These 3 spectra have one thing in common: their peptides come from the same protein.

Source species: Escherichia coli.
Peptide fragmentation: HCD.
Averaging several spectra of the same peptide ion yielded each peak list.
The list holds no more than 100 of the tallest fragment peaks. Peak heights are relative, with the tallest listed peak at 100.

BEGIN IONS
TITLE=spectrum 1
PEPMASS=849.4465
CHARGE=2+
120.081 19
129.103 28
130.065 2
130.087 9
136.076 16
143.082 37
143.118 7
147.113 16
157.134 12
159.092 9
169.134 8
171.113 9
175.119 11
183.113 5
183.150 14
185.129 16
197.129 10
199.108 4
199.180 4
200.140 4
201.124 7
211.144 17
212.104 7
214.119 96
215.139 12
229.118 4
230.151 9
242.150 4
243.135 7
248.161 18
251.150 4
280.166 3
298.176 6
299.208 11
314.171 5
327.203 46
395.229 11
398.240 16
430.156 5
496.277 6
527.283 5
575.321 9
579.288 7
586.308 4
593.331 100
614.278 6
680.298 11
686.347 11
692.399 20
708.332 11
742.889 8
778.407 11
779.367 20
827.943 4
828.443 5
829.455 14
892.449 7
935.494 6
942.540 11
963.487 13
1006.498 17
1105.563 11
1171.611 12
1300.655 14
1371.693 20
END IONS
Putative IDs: {"(carb)-VALAENDLHVPTFTK": "99%"}
Marked peaks: 120.081 immonium F, 129.103 y1-H2O, 130.087 y1-NH3, 143.082 b1, 147.113 y1, 157.134 int. AL-CO, 169.134 int. VP-CO, 171.113 int. PT-CO, 185.129 int. AL, 197.129 int. VP, 199.108 int. PT, 201.124 int. DL-CO, 214.119 b2, 229.118 int. DL, 230.151 y2-H2O, 248.161 y2, 251.150 int. LH, 280.166 int. VPT-H2O, 298.176 int. VPT, 299.208 a3, 314.171 int. LAE, 327.203 b3, 395.229 y3, 398.240 b4, 430.156 int. AEND, 496.277 y4, 527.283 b5, 575.321 y5-H2O, 586.308 y10^2, 593.331 y5, 686.347 y12^2, 692.399 y6, 742.889 y13^2, 778.407 y14^2, 829.455 y7, 942.540 y8, 1006.498 b9, 1105.563 b10, 1171.611 y10, 1300.655 y11, 1371.693 y12

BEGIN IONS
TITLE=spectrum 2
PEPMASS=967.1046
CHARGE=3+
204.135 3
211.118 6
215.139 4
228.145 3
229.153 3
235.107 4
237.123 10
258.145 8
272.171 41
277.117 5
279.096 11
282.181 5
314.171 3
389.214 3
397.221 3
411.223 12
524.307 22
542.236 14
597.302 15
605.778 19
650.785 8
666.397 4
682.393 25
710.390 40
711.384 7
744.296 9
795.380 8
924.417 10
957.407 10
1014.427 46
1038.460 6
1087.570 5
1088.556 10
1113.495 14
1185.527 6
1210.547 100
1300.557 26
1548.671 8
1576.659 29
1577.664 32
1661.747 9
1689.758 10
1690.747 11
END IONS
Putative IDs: {"ARPYSGYENFDFEIPVGGGVSDCYTR": "99%"}
Marked peaks: 211.118 b2-NH3, 228.145 b2, 277.117 int. FE, 542.236 y4, 605.778 y12^2, 650.785 b11^2, 744.296 y6, 795.380 b7, 924.417 b8, 957.407 y9, 1014.427 y10, 1038.460 b9, 1113.495 y11, 1185.527 b10, 1210.547 y12, 1300.557 b11, 1548.671 a13, 1576.659 b13, 1577.664 b13 iso1, 1661.747 a14, 1689.758 b14, 1690.747 b14 iso1

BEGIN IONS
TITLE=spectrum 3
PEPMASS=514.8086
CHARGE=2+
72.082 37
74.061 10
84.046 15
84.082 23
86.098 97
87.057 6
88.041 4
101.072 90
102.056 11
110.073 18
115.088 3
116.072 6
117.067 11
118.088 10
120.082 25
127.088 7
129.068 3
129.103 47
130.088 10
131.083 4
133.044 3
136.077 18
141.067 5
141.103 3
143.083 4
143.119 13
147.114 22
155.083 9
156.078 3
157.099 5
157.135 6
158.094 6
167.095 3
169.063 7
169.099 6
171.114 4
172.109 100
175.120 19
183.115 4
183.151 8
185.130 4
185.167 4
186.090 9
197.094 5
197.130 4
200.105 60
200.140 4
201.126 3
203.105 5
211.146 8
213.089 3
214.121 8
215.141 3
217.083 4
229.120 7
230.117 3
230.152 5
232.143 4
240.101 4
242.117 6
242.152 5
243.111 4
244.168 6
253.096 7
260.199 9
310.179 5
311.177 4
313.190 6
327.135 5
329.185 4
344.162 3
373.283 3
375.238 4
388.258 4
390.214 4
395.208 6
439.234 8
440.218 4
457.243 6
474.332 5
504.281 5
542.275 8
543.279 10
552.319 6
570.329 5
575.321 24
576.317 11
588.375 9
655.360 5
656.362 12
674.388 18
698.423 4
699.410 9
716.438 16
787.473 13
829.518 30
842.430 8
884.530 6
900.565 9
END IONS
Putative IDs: {"(cam)-AALQNTILK": "99%"}
Marked peaks: 74.061 immonium T, 84.046 immonium Q-NH3, 84.082 immonium K-NH3, 86.098 immonium L/I, 87.057 immonium N, 101.072 a1, 129.068 b1, 129.103 y1-H2O, 130.088 y1-NH3, 147.114 y1, 157.135 int. AL-CO, 172.109 a2, 185.130 int. AL, 197.130 int. TI-H2O, 200.105 b2, 215.141 int. TI, 242.152 int. LQ, 243.111 int. QN, 260.199 y2, 311.177 int. NTI-H2O, 313.190 b3, 329.185 int. NTI, 344.162 int. QNT, 373.283 y3, 457.243 int. LQNT, 474.332 y4, 588.375 y5, 698.423 y6-H2O, 699.410 y6-NH3, 716.438 y6, 829.518 y7, 900.565 y8

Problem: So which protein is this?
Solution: NADH-quinone oxidoreductase subunit C/D (nuoC, P33599).

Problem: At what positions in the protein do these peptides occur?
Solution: VALAENDLHVPTFTK (111-125), AALQNTILK (393-401), ARPYSGYENFDFEIPVGGGVSDCYTR (437-462).

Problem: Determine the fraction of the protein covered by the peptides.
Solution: Of 596 residues, they cover 50 (8%).